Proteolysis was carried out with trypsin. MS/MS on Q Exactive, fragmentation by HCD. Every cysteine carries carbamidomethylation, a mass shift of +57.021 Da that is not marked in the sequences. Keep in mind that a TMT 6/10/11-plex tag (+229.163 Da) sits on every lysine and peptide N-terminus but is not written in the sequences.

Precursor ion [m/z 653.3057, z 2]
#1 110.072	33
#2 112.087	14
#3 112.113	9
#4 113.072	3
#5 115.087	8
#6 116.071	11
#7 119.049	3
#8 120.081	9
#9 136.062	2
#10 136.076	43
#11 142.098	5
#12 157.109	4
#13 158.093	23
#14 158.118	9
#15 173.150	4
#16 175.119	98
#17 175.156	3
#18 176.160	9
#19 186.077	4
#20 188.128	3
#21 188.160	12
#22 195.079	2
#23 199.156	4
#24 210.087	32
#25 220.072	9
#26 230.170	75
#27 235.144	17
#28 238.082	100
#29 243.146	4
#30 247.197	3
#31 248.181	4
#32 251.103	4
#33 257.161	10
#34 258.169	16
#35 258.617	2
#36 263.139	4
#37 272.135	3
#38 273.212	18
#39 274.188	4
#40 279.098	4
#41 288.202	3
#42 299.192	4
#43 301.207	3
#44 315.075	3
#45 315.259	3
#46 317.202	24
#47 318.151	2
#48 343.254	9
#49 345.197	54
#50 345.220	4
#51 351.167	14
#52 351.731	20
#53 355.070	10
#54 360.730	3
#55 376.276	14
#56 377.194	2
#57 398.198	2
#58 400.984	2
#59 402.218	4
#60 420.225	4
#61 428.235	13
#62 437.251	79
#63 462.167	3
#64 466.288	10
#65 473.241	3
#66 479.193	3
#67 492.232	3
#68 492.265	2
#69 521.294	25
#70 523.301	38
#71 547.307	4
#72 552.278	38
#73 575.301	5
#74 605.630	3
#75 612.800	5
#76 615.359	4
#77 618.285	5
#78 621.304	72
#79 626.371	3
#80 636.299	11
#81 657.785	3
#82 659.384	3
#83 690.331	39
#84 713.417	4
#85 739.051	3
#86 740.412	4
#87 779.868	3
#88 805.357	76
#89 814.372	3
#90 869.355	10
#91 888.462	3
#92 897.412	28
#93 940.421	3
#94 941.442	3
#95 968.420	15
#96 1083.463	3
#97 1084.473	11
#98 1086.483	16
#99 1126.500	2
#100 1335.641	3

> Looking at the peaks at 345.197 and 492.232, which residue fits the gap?
The residue mass of methionine (M) with oxidation is 147.035, which matches the gap of 147.035.

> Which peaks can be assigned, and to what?
y1 (175.119) | y2 (274.188) | y3 (437.251) | y4 (552.278) | y6 (814.372) | b1 (345.197) | b2 (492.232) | b5 (869.355) | y1-H2O (157.109) | y1-NH3 (158.093) | y2-NH3 (257.161) | y3-NH3 (420.225) | y7-CH4SO (897.412) | b2-CH4SO (428.235) | b3-CH4SO (575.301) | b4-CH4SO (690.331) | b5-CH4SO (805.357) | b6-CH4SO (968.420) | a1 (317.202) | precursor-CH4SO^2+ (621.304) | imm(R-NH3) (112.087) | imm(F) (120.081) | imm(Y) (136.076) | tag ion (230.170)

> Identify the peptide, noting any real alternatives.
DM(ox)FDDYVR
P(correct): 0.99